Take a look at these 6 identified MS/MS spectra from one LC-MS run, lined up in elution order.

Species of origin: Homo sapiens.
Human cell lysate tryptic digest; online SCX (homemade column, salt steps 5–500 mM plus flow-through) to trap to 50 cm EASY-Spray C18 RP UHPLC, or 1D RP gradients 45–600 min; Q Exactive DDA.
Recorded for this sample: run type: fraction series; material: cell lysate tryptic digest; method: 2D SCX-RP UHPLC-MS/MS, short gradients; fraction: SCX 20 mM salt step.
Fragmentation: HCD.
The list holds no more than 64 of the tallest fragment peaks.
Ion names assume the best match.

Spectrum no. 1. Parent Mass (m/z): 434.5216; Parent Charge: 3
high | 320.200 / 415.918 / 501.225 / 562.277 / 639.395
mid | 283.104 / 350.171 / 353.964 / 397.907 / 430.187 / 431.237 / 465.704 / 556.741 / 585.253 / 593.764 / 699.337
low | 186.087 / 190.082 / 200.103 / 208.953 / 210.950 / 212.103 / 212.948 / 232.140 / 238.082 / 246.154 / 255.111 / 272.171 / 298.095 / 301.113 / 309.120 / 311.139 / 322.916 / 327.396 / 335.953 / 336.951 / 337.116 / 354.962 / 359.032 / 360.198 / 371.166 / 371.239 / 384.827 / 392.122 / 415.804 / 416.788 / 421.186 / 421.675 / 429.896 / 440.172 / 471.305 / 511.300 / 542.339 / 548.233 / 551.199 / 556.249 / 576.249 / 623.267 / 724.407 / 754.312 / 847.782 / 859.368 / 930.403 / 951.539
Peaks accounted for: 232.140 (y2+), 360.198 (y3+), 431.237 (y4+), 562.277 (y5+), 699.337 (y6+), 350.171 (y6++), 859.368 (y7+), 430.187 (y7++), 930.403 (y8+), 465.704 (y8++), 501.225 (y9++), 593.764 (y11++), 301.113 (b3+), 421.675 (y7-NH3++), 556.741 (y10-NH3++), 585.253 (y11-NH3++), 283.104 (b3-H2O+), 186.087 (int(GQ)), 200.103 (int(QA)), 298.095 (int(C[Carbamidomethyl]H)), 440.172 (int(AAC[Carbamidomethyl]H))
Ranking:
1) N[Deamidated]GQAAC[Carbamidomethyl]HMAQGR [0.98]
Source protein: Coatomer subunit epsilon (COPE, O14579)

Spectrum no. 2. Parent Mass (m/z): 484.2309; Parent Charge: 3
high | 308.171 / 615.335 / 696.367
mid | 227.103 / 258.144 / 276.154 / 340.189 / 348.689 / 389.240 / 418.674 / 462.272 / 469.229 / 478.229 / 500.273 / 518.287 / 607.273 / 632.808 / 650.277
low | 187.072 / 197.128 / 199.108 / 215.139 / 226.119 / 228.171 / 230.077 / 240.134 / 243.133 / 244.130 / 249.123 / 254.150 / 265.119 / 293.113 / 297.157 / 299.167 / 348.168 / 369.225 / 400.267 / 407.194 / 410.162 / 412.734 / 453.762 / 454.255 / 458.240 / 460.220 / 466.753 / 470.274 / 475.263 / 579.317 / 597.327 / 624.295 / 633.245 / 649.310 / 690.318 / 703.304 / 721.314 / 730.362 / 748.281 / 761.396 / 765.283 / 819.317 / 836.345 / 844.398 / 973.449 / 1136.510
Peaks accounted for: 276.154 (y2+), 389.240 (y3+), 518.287 (y4+), 615.335 (y5+), 308.171 (y5++), 730.362 (y6+), 844.398 (y7+), 973.449 (y8+), 1136.510 (y9+), 632.808 (y10++), 690.318 (y11++), 187.072 (b2+), 478.229 (b4+), 607.273 (b5+), 721.314 (b6+), 836.345 (b7+), 418.674 (b7++), 258.144 (y2-H2O+), 500.273 (y4-H2O+), 597.327 (y5-H2O+), 299.167 (y5-H2O++), 624.295 (y10-NH3++), 297.157 (b3-H2O+), 460.220 (b4-H2O+), 703.304 (b6-H2O+), 819.317 (b7-NH3+), 410.162 (b7-NH3++), 199.108 (int(PE-CO)), 215.139 (int(EL-CO)), 227.103 (int(PE)), 230.077 (int(ND)), 243.133 (int(EL)), 244.130 (int(DK)), 265.119 (int(YE-CO)), 293.113 (int(YE)), 340.189 (int(PEL)), 407.194 (int(DKY)), 469.229 (int(PELE))
Ranking:
1) ADKYENDPELEK [0.99]
Source protein: Acireductone dioxygenase (ADI1, Q9BV57)

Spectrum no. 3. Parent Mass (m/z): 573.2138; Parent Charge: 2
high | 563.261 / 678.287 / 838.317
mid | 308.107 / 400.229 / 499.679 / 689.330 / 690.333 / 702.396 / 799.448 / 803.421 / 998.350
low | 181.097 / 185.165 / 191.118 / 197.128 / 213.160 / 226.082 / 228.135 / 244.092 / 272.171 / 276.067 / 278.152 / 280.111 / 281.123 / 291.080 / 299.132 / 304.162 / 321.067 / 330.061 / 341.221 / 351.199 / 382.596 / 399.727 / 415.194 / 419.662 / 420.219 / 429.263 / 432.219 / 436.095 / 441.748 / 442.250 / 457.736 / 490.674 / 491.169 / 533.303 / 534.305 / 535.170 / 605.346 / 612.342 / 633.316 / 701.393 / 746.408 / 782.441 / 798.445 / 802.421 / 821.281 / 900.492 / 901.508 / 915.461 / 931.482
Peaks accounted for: 304.162 (y2+), 432.219 (y3+), 563.261 (y4+), 678.287 (y5+), 838.317 (y6+), 419.662 (y6++), 998.350 (y7+), 499.679 (y7++), 308.107 (b2+), 415.194 (y3-NH3+), 490.674 (y7-H2O++), 491.169 (y7-NH3++), 280.111 (a2+), 276.067 (int(C[Carbamidomethyl]D)), 321.067 (int(C[Carbamidomethyl]C[Carbamidomethyl])), 436.095 (int(C[Carbamidomethyl]C[Carbamidomethyl]D))
Ranking:
1) FC[Carbamidomethyl]C[Carbamidomethyl]DMQER [0.99]
Source protein: Isochorismatase domain-containing protein 1 (ISOC1, Q96CN7)

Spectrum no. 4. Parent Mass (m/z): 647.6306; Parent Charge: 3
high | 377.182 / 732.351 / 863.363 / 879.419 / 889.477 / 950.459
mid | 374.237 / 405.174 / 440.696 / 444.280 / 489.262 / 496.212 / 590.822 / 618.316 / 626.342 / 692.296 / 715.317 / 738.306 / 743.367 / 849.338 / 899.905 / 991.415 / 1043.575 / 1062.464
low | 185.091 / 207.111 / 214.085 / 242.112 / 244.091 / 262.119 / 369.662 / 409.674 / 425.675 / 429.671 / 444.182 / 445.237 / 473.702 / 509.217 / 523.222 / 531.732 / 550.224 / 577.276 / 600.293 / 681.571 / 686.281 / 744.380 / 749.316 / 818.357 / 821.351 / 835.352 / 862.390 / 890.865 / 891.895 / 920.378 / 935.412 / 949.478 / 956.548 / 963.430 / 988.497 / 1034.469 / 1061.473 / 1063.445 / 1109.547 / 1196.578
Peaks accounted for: 374.237 (y3+), 489.262 (y4+), 618.316 (y5+), 732.351 (y6+), 879.419 (y7+), 950.459 (y8+), 818.357 (y14++), 899.905 (y15++), 935.412 (y16++), 577.276 (b5+), 692.296 (b6+), 749.316 (b7+), 863.363 (b8+), 991.415 (b9+), 496.212 (b9++), 1062.464 (b10+), 531.732 (b10++), 600.293 (y5-H2O+), 715.317 (y6-NH3+), 862.390 (y7-NH3+), 1061.473 (y9-NH3+), 523.222 (b10-NH3++), 963.430 (a9+), 244.091 (int(NE)), 262.119 (int(FN)), 444.182 (int(DRN[Deamidated]G)), 550.224 (int(YDRN[Deamidated]))
Ranking:
1) AAYDRN[Deamidated]GNQAFNEDNLK [0.99]
Source protein: Ragulator complex protein LAMTOR2 (LAMTOR2, Q9Y2Q5)

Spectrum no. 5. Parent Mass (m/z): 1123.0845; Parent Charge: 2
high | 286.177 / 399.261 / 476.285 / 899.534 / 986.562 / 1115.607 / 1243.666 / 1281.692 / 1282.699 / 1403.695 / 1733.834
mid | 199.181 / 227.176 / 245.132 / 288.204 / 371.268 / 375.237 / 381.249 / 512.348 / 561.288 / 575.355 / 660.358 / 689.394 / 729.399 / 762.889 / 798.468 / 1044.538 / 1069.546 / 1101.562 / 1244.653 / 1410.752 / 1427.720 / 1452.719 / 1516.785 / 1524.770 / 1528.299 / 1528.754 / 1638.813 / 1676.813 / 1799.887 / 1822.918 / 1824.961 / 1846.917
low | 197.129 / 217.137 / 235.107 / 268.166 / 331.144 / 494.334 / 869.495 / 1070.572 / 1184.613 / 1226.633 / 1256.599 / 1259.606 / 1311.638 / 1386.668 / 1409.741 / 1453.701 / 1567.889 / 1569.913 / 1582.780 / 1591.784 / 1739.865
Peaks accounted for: 375.237 (y3+), 476.285 (y4+), 575.355 (y5+), 689.394 (y6+), 899.534 (y8+), 986.562 (y9+), 1115.607 (y10+), 1243.666 (y11+), 1403.695 (y12+), 1516.785 (y13+), 1676.813 (y14+), 1733.834 (y15+), 1846.917 (y16+), 286.177 (b3+), 399.261 (b4+), 512.348 (b5+), 729.399 (b7+), 1259.606 (b11+), 1226.633 (y11-NH3+), 1386.668 (y12-NH3+), 268.166 (b3-H2O+), 381.249 (b4-H2O+), 494.334 (b5-H2O+), 371.268 (a4+), 199.181 (int(LL-CO)), 227.176 (int(LL)), 331.144 (int(LGC[Carbamidomethyl]))
Ranking:
1) TALLLGC[Carbamidomethyl]LC[Carbamidomethyl]QESPINVTTVR [0.99]
Source protein: Wings apart-like protein homolog (WAPL, Q7Z5K2)

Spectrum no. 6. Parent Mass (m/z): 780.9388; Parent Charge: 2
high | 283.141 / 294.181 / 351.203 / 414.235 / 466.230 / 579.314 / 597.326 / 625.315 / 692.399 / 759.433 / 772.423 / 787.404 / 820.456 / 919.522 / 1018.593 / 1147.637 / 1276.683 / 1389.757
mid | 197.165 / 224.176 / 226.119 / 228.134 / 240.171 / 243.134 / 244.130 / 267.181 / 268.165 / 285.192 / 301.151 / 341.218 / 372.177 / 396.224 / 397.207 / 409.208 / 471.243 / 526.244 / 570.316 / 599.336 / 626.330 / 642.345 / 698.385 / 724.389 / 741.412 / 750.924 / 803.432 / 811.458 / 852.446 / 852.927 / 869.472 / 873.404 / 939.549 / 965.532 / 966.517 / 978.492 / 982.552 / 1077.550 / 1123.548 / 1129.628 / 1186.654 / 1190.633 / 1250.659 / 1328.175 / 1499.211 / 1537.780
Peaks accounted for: 294.181 (y2+), 409.208 (y3+), 466.230 (y4+), 579.314 (y5+), 692.399 (y6+), 820.456 (y7+), 919.522 (y8+), 1018.593 (y9+), 1147.637 (y10+), 1276.683 (y11+), 1389.757 (y12+), 285.192 (b2+), 414.235 (b3+), 642.345 (b5+), 741.412 (b6+), 869.472 (b7+), 982.552 (b8+), 803.432 (y7-NH3+), 1129.628 (y10-H2O+), 267.181 (b2-H2O+), 268.165 (b2-NH3+), 396.224 (b3-H2O+), 397.207 (b3-NH3+), 625.315 (b5-NH3+), 724.389 (b6-NH3+), 852.446 (b7-NH3+), 965.532 (b8-NH3+), 1250.659 (b11-NH3+), 772.423 (parent-NH3++), 228.134 (int(VQ)), 243.134 (int(LE)), 244.130 (int(DK)), 301.151 (int(GDK)), 341.218 (int(VQI)), 372.177 (int(LEE)), 471.243 (int(LEEV))
Ranking:
1) [Carbamyl]-KLEEVVQILGDKF [0.99]
Source protein: Inosine triphosphate pyrophosphatase (ITPA, Q9BY32)